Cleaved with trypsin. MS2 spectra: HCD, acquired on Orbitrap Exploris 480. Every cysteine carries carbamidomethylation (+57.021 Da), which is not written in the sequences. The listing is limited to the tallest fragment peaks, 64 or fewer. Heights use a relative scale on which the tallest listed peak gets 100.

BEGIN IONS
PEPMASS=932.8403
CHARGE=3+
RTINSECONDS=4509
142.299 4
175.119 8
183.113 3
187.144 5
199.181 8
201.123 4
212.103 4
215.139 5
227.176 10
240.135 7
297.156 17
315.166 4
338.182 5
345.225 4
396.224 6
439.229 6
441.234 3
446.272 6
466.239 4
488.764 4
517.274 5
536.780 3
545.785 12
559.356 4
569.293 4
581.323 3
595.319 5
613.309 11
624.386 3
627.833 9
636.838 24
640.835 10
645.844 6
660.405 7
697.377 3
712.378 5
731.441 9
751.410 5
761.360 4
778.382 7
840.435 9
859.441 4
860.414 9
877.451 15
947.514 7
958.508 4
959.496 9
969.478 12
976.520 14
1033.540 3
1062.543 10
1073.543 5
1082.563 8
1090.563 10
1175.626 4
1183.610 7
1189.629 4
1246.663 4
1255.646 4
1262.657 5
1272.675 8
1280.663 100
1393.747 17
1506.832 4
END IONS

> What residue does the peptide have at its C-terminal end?
R, arginine.

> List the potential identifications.
QPHQSSIVVGGVTILPTLEQVFQYR
Match confidence: very strong, 99%

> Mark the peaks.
{"y1+": 175.12, "internal-SI-H2O": 183.11, "internal-TI-CO": 187.14, "internal-IL-CO": 199.18, "internal-SI": 201.12, "internal-TI": 215.14, "internal-IL": 227.18, "internal-GGVT": 315.17, "y2+": 338.18, "b8++": 439.23, "internal-PTLE": 441.23, "y3+": 466.24, "b9++": 488.76, "b10++": 517.27, "b11-H2O++": 536.78, "b11++": 545.79, "internal-PTLEQ": 569.29, "b12++": 595.32, "y4+": 613.31, "b13-H2O++": 636.84, "y10++": 640.84, "b13++": 645.84, "y11++": 697.38, "y5+": 712.38, "b7-NH3+": 761.36, "b7+": 778.38, "y6+": 840.44, "b8-H2O+": 859.44, "b8+": 877.45, "b9-H2O+": 958.51, "b9-NH3+": 959.50, "y7+": 969.48, "b9+": 976.52, "b10+": 1033.54, "b11-NH3+": 1073.54, "y8+": 1082.56, "b11+": 1090.56, "y9+": 1183.61, "b12+": 1189.63, "y10-H2O+": 1262.66, "b13-H2O+": 1272.68, "y10+": 1280.66, "y11+": 1393.75, "y12+": 1506.83}

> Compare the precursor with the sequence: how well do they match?
Expected m/z 932.8396; deviation +0.7 ppm.